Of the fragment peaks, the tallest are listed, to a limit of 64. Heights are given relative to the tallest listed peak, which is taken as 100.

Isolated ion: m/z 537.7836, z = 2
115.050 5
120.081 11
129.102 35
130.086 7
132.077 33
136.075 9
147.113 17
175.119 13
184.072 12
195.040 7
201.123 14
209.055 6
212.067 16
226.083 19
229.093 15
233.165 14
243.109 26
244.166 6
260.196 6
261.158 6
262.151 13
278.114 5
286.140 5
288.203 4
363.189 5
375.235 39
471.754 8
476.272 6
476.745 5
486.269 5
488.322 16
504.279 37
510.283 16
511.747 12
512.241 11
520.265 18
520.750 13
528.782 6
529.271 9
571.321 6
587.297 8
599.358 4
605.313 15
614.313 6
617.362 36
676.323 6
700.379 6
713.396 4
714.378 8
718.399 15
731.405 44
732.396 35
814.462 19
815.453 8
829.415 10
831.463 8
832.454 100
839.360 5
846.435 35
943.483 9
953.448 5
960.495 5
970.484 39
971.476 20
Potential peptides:
- NQTNIESIR, probability 0.99
Modified residues: none | Chemical formula: C43H75N15O17 | Intensity explained: 38% | Protein match: Peptidase M14 carboxypeptidase A (Celly_0132, F0RG07) | Location: 97-105
Assignments:
175.119,y1
226.083,b2-NH3
243.109,b2
288.203,y2
375.235,y3
471.754,y8-H2O++
486.269,y4-H2O
504.279,y4
529.271,precursor-NH3++
617.362,y5
713.396,y6-H2O
714.378,y6-NH3
731.405,y6
832.454,y7
943.483,y8-NH3

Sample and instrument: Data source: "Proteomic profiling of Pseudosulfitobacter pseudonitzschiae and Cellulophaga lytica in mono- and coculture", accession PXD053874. Organisms in this study: Cellulophaga lytica and Pseudosulfitobacter pseudonitzschiae. Cells harvested from RMAR agar plates, lysed in SDS/DTT buffer by sonication, digested using protein aggregation capture on microparticles; nano-LC (nLC1000) Orbitrap Exploris 480 data-dependent MS/MS, label-free quantification with MaxQuant. Experimental condition: material: cells from agar colonies; medium: RMAR agar (1.2% agar). Proteolytic enzyme: trypsin. Fragmentation was carried out by HCD, with Orbitrap Exploris 480 as the instrument.